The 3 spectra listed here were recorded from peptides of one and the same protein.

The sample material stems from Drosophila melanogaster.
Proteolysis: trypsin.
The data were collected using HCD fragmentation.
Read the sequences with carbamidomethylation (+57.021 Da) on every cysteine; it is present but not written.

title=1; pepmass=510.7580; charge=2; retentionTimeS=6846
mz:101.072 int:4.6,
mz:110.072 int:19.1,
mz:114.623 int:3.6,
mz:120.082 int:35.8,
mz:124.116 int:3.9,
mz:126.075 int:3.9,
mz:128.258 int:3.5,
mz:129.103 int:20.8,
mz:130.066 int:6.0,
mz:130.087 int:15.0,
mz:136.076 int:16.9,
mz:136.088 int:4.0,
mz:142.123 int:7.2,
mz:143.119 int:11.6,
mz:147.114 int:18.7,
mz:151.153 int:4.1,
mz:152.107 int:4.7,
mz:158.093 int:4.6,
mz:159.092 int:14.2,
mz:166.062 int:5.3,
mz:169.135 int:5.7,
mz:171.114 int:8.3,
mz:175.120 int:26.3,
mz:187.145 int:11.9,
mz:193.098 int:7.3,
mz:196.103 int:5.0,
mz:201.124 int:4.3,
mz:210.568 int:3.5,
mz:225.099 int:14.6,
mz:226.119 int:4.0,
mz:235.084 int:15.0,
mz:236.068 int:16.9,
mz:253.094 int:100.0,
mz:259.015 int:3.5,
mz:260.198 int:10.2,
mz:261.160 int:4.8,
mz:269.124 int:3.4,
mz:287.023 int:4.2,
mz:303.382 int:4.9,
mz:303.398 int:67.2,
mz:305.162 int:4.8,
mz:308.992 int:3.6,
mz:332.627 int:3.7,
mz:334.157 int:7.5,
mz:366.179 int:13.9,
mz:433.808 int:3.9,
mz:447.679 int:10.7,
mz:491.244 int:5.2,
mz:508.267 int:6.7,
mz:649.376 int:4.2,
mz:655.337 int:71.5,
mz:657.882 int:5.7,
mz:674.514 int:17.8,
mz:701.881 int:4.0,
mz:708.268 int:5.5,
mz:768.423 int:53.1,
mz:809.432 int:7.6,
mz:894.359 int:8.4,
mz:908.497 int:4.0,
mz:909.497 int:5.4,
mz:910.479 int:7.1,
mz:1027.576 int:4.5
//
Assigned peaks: 110.072 imm H, 120.082 imm F, 158.093 y1-NH3, 159.092 imm W, 175.120 y1, 225.099 a2, 235.084 b2-H2O, 253.094 b2, 261.160 internal IF, 305.162 y2-NH3, 334.157 internal FW, 366.179 b3, 491.244 y3-NH3, 508.267 y3, 655.337 y4, 768.423 y5
Candidate sequences:
* DHIFWFR [firm, 98%]

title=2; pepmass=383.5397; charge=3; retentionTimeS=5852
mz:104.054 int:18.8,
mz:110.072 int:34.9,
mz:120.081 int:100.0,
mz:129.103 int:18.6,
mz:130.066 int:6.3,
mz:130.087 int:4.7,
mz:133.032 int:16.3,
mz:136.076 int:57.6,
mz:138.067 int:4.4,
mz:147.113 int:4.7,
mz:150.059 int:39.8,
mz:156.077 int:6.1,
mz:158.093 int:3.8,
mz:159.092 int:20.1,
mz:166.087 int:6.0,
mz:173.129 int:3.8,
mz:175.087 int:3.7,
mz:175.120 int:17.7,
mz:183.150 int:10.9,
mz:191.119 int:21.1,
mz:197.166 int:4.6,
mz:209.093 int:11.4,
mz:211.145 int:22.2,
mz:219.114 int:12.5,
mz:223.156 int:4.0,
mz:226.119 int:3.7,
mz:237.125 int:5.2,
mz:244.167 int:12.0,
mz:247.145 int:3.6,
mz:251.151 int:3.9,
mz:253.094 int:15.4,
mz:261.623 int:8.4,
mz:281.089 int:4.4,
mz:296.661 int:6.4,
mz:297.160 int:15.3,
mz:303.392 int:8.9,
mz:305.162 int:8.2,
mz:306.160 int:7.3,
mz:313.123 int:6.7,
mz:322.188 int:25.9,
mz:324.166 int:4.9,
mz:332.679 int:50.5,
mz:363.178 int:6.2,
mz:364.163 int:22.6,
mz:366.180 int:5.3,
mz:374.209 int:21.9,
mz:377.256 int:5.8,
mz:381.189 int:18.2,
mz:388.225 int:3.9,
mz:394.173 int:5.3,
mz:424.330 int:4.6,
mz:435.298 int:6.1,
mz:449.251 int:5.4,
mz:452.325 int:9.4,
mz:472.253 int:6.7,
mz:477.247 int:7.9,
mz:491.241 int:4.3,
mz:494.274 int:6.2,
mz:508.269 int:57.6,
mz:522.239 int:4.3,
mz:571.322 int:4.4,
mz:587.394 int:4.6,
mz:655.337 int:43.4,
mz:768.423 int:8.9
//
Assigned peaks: 110.072 imm H, 120.081 imm F, 158.093 y1-NH3, 159.092 imm W, 175.120 y1, 223.156 internal HI-CO, 226.119 b2-H2O, 251.151 internal HI, 253.094 internal DH, 305.162 y2-NH3, 322.188 y2, 363.178 b3-H2O, 364.163 b3-NH3, 366.180 internal DHI, 381.189 b3, 477.247 b4-NH3, 491.241 y3-NH3, 494.274 b4, 508.269 y3, 655.337 y4, 768.423 y5
Candidate sequences:
* KDHIFWFR [firm, 99%]

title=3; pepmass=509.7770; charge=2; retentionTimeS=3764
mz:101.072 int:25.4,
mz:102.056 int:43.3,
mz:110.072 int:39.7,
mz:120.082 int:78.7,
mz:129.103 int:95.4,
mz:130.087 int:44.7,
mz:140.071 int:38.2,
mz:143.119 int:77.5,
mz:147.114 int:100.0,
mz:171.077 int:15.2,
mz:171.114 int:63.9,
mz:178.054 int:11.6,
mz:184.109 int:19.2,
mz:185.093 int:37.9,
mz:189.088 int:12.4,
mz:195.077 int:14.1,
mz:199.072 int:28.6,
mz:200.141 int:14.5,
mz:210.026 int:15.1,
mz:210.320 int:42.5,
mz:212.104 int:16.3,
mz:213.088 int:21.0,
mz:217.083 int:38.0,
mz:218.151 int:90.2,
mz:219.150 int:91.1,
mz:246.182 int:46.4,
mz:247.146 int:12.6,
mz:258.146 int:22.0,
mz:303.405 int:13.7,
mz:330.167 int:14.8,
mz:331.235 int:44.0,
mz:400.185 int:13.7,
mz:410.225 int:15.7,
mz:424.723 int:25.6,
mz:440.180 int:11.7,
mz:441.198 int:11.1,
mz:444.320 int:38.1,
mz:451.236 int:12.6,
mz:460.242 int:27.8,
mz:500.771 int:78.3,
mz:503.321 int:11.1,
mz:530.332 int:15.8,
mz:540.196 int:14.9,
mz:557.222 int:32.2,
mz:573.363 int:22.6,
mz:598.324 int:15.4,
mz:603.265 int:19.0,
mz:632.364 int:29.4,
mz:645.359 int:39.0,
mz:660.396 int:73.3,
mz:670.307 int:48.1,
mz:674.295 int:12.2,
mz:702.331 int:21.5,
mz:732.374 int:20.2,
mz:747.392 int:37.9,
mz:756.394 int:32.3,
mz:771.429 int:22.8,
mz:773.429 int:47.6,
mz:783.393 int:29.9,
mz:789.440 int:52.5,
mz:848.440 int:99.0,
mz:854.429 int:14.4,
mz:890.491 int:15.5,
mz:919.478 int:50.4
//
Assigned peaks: 101.072 a1, 102.056 imm E, 129.103 y1-H2O, 130.087 y1-NH3, 147.114 y1, 200.141 y2-H2O, 212.104 b2-H2O, 213.088 b2-NH3, 218.151 y2, 330.167 internal SEL, 331.235 y3, 444.320 y4, 500.771 precursor-H2O^2, 557.222 b5-H2O, 573.363 y5, 660.396 y6, 670.307 b6-H2O, 771.429 y7-H2O, 783.393 b7-H2O, 789.440 y7, 854.429 b8-H2O, 890.491 y8
Candidate sequences:
* QTESELLAK [firm, 99%]

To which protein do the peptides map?
Small ribosomal subunit protein mS31 (mRpS31, Q95S88).

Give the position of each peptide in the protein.
QTESELLAK (123-131), KDHIFWFR (345-352), DHIFWFR (346-352).

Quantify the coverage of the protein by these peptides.
Covered residues: 17/376 (5%).